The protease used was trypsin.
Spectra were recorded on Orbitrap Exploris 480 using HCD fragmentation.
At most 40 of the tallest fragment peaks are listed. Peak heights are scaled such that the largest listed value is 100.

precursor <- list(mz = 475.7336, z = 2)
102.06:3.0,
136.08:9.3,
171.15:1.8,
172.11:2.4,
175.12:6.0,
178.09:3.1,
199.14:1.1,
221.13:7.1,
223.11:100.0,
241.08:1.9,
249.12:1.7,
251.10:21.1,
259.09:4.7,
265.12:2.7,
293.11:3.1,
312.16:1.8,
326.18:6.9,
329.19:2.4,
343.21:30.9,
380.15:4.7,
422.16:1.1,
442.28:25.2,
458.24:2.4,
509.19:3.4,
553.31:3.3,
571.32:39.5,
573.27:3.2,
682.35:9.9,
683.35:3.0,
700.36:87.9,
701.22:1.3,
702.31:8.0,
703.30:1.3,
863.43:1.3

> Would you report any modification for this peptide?
No modification to report.

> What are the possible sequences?
SYEEVPAR
Match confidence: confident, 99%

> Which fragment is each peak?
| m/z | ion |
|---|---|
| 102.06 | immonium E |
| 136.08 | immonium Y |
| 175.12 | y1+ |
| 223.11 | a2+ |
| 241.08 | internal EE-H2O |
| 251.10 | b2+ |
| 259.09 | internal EE |
| 265.12 | internal YE-CO |
| 293.11 | internal YE |
| 326.18 | y3-NH3+ |
| 343.21 | y3+ |
| 380.15 | b3+ |
| 422.16 | internal YEE |
| 442.28 | y4+ |
| 509.19 | b4+ |
| 553.31 | y5-H2O+ |
| 571.32 | y5+ |
| 682.35 | y6-H2O+ |
| 700.36 | y6+ |
| 863.43 | y7+ |